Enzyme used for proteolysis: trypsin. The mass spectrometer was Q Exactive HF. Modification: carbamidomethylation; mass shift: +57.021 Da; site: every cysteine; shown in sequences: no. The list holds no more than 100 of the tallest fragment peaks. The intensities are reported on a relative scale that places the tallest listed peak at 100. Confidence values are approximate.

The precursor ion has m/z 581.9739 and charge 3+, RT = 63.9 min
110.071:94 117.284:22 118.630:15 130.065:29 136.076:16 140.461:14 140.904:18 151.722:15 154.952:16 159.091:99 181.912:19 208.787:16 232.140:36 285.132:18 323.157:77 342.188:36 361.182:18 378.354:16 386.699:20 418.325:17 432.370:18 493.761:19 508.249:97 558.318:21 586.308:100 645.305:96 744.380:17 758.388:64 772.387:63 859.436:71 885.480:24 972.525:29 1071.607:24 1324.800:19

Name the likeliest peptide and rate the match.
RGQPFWLTLHFEGR, 99%

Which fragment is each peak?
[(110.071, "Imm-H"), (159.091, "Imm-W"), (232.140, "y2"), (285.132, "int HF"), (323.157, "y5^2"), (342.188, "b3"), (361.182, "y3"), (386.699, "b6^2"), (493.761, "b8^2"), (508.249, "y4"), (558.318, "a5"), (586.308, "b5"), (645.305, "y5"), (758.388, "y6"), (772.387, "b6"), (859.436, "y7"), (885.480, "b7"), (972.525, "y8")]

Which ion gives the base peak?
m/z 586.308 is assigned as b5, that is, the first 5 residues (RGQPF), charge 1+.

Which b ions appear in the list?
b3, b5, b6, b7 and b8.

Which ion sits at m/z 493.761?
Ion: b8^2. m/z: 493.761. Corresponds to the first 8 residues (RGQPFWLT), charge 2+.

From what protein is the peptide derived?
Protein-glutamine gamma-glutamyltransferase 2 (TGM2, P21980), residues 35 to 48.